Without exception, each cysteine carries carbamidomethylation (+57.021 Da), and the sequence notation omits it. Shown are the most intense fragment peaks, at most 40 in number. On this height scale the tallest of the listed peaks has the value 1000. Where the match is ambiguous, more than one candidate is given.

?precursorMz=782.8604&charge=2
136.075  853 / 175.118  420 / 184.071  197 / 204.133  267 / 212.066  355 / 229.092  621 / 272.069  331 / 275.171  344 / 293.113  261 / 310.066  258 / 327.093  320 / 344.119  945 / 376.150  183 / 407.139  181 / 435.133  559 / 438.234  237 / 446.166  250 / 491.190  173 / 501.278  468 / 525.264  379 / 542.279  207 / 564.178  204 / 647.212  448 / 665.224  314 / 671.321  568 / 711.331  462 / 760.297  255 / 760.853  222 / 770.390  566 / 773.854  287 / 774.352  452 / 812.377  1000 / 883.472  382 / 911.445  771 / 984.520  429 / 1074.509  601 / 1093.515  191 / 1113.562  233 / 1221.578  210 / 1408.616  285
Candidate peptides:
* CQ[-17.0265]YETLVENNRR | about even, 40%
Measured neutral mass: 1563.706 Da
Ions assigned:
m/z 136.075: Y immonium
m/z 175.118: y1
m/z 229.092: int(NN)
m/z 272.069: b2
m/z 293.113: int(YE)
m/z 407.139: a3
m/z 435.133: b3
m/z 501.278: y8(2+)
m/z 542.279: y4-NH3
m/z 564.178: b4
m/z 647.212: b5-H2O
m/z 665.224: b5
m/z 671.321: y5-NH3
m/z 760.297: b6-H2O
m/z 770.390: y6-NH3
m/z 773.854: parent-H2O(2+)
m/z 774.352: parent-NH3(2+)
m/z 883.472: y7-NH3
m/z 984.520: y8-NH3
m/z 1113.562: y9-NH3

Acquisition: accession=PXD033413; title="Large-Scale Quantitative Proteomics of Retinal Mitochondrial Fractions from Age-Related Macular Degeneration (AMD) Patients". Sample organism: Homo sapiens. Sample conditions: material: retinal pigment epithelium, organelle-enriched fraction; clinical group: no AMD (Minnesota Grading System stage 1). enzyme=trypsin. Measured on Orbitrap Fusion Lumos.